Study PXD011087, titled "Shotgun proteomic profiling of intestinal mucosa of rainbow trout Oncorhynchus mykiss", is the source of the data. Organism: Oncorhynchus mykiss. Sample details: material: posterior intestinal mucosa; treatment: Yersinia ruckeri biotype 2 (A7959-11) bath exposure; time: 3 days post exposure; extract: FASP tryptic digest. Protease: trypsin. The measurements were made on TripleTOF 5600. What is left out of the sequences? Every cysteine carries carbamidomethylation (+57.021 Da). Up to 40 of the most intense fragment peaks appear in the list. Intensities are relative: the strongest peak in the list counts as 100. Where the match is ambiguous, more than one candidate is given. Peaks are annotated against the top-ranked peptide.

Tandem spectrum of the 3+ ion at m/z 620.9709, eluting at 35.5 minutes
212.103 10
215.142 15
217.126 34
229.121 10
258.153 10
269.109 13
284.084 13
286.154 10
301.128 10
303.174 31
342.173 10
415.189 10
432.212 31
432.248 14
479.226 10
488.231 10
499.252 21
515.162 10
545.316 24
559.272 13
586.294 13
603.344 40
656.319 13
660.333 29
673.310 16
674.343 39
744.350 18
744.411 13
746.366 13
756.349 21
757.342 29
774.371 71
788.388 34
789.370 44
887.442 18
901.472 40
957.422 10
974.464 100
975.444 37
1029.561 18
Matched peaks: 286.154 [y2-NH3], 303.174 [y2], 415.189 [y3-NH3], 432.212 [y3], 479.226 [y8-NH3(2+)], 559.272 [b5], 586.294 [y10-NH3(2+)], 673.310 [b6], 674.343 [y5], 746.366 [a7], 756.349 [b7-H2O], 757.342 [b7-NH3], 774.371 [b7], 789.370 [y6], 887.442 [b8], 957.422 [y8-NH3], 974.464 [y8]
What it could be: {"KLSDDNTIGQDEIEQR": "99%"}
Modified residues: none; Formula: C75H125N23O32; Calculated monoisotopic mass: 1859.8861 Da; Precursor mass error: +2.6 ppm